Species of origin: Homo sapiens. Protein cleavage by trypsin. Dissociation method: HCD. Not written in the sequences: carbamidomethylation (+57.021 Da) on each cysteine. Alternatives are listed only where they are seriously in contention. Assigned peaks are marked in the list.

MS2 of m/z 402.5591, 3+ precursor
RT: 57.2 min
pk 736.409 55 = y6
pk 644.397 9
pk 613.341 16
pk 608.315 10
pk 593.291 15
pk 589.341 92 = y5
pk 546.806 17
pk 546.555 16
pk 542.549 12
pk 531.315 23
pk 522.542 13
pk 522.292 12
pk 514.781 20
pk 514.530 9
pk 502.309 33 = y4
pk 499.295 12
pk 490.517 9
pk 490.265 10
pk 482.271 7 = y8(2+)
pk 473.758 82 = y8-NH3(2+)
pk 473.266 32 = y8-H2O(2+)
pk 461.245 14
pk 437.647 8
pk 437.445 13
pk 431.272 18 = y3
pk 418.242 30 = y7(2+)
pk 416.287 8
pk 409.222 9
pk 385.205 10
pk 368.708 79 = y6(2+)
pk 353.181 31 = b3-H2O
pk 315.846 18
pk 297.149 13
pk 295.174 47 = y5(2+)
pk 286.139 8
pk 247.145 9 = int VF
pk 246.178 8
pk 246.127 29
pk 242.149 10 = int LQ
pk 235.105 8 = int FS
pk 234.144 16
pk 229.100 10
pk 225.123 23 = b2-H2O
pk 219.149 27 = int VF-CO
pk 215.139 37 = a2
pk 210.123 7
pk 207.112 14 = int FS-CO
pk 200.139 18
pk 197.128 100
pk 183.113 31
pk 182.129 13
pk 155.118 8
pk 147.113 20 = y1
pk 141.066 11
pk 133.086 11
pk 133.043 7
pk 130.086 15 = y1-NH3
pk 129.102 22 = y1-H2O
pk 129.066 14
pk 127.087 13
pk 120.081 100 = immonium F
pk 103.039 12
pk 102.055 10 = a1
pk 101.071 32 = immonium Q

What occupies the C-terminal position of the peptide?
Lysine [K].

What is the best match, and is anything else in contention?
ELQVFSAQRK (very strong, 99%)

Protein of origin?
Prickle-like protein 1 (PRICKLE1, Q96MT3), residues 96 to 105.

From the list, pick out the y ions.
y1, y3, y4, y5, y6, y7 and y8.

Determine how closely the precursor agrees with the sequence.
Calculated m/z: 402.5594; error: -0.8 ppm.

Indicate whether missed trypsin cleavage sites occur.
1 altogether: after R9.